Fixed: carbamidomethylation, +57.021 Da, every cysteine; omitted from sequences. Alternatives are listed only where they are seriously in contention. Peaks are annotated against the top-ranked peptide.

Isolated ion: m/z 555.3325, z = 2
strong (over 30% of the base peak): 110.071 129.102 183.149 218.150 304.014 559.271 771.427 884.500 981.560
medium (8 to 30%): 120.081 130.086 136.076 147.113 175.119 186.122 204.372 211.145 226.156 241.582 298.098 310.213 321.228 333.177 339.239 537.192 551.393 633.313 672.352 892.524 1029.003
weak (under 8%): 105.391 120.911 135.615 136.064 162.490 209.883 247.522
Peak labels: y1+ +K (147.11), y2+ +A (218.15), y3+ +D (333.18), y5+ +PE (559.27), y6+ +L (672.35), y7+ +V (771.43), y8+ +I (884.50), y9+ +P (981.56), b2+ +KP (226.16), b3+ +I (339.24), b5+ +VL (551.39), b8+ +PED (892.52), y1-H2O+ (129.10), y1-NH3+ (130.09), b3-H2O+ (321.23), internal PI-CO (183.15), internal PI (211.15), internal PIV (310.21)
Peptide: KPIVLPEDAK (confidence 99%)
PTMs: none; Chemical formula: C51H88N12O15; Precursor error: +1.1 ppm; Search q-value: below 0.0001; Measured neutral mass: 1108.650 Da; Order not shown by the fragments: P6-E7

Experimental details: Sample from Helicobacter cinaedi CCUG 18818 = ATCC BAA-847. Sample conditions: strain: ATCC BAA-847. Enzymatic digestion was performed using trypsin. Spectra were acquired on Q Exactive HF.